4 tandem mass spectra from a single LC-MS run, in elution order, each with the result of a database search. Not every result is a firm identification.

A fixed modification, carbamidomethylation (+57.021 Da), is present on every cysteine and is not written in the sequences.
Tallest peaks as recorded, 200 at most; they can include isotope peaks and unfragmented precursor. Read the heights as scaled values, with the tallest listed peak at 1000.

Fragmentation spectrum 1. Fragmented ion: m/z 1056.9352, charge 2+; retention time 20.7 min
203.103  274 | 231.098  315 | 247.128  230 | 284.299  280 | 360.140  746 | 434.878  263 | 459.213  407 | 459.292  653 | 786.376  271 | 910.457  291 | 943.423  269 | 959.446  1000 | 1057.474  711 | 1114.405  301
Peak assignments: {"459.29": "y4+", "231.10": "b2+", "360.14": "b3+", "459.21": "b4+", "203.10": "a2+"}
Putative IDs:
1) TEEVLS(ph)PDGS(ph)PSKS(ph)PSKK: 0.25
2) TEEVLSPDGS(ph)PS(ph)KS(ph)PSKK: 0.15
3) TEEVLS(ph)PDGSPS(ph)KS(ph)PSKK: 0.15
These differ only in where the modification sits.

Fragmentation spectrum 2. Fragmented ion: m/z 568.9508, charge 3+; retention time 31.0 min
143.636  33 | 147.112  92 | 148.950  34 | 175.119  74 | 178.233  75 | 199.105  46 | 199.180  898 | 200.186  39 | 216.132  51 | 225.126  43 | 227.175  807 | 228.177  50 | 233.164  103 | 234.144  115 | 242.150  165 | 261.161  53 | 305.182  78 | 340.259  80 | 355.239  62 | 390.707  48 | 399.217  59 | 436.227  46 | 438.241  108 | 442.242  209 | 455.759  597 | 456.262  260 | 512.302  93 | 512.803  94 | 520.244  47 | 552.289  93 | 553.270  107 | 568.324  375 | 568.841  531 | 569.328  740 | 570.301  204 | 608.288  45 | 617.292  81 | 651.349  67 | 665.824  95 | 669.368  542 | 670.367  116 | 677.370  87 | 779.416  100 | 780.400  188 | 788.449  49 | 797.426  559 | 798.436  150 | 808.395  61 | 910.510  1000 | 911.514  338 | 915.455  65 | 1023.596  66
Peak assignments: {"797.43": "y6+", "399.22": "y6++", "910.51": "y7+", "455.76": "y7++", "1023.60": "y8+", "512.30": "y8++", "779.42": "y6-H2O+", "780.40": "y6-NH3+", "390.71": "y6-NH3++", "456.26": "y7++ isotope", "512.80": "y8++ isotope", "798.44": "y6+ isotope", "911.51": "y7+ isotope"}
Putative IDs:
1) AQ(deam)WKS(ph)LLSNQHRR: 0.35
2) AQWKS(ph)LLSNQHRR at M+1: 0.20
A deamidated peptide is hard to tell from a heavier isotope of the unmodified one.

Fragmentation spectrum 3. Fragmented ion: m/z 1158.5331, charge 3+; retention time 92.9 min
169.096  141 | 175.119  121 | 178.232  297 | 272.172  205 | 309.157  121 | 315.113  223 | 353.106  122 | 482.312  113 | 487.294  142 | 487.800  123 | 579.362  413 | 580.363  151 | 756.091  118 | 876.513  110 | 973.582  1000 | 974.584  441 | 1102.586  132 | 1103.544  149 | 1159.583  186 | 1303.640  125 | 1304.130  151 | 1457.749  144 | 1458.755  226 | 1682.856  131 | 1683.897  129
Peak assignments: {"175.12": "y1+", "272.17": "y2+", "482.31": "y4+", "579.36": "y5+", "876.51": "y8+", "973.58": "y9+", "487.29": "y9++", "1457.75": "y13+", "1682.86": "y16+", "315.11": "b3+", "169.10": "internal PA", "487.80": "y9++ isotope", "580.36": "y5+ isotope", "974.58": "y9+ isotope", "1458.76": "y13+ isotope"}
Putative IDs:
1) GPCMLCFIVHS(ph)PSGPAPAGPEEEPPLSPPLPR: 0.75
2) GPCMLCFIVHSPS(ph)GPAPAGPEEEPPLSPPLPR: 0.15
These differ only in where the modification sits.

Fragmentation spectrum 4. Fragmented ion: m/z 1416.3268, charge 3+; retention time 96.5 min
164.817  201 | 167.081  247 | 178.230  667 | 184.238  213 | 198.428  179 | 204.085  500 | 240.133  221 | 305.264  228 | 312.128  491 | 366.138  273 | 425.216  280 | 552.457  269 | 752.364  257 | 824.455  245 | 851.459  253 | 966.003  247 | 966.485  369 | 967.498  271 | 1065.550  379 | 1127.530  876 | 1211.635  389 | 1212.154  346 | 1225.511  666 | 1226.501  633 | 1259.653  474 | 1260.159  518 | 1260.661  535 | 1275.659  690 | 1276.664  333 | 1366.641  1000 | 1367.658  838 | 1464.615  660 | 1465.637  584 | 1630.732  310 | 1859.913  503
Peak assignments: {"851.46": "y7+", "966.49": "y8+", "1065.55": "y9+", "1275.66": "y11+", "1859.91": "y17+", "966.00": "y18++", "1211.64": "y23++", "1225.51": "b11+", "1464.62": "b14+", "1127.53": "b11-H3PO4+", "1366.64": "b14-H3PO4+", "1630.73": "b16-H3PO4+", "240.13": "internal AAP", "1276.66": "y11+ isotope"}
Putative IDs:
1) S(ph)LLRSDSDEAAPAAPS(ph)PPPSPLAPSPSTN(deam)PLVDVELESFK: 0.65
2) S(ph)LLRSDSDEAAPAAPS(ph)PPPSPLAPSPSTNPLVDVELESFK at M+1: 0.05
A deamidated peptide is hard to tell from a heavier isotope of the unmodified one.

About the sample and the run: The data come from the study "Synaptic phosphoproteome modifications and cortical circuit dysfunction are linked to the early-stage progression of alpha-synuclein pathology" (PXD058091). Sample from Mus musculus. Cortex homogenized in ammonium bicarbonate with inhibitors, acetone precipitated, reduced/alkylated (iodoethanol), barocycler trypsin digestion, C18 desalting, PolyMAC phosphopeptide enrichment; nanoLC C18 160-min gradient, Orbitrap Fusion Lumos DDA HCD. The sample was digested using trypsin. The mass spectrometer used was Orbitrap Fusion Lumos, with HCD as the fragmentation method.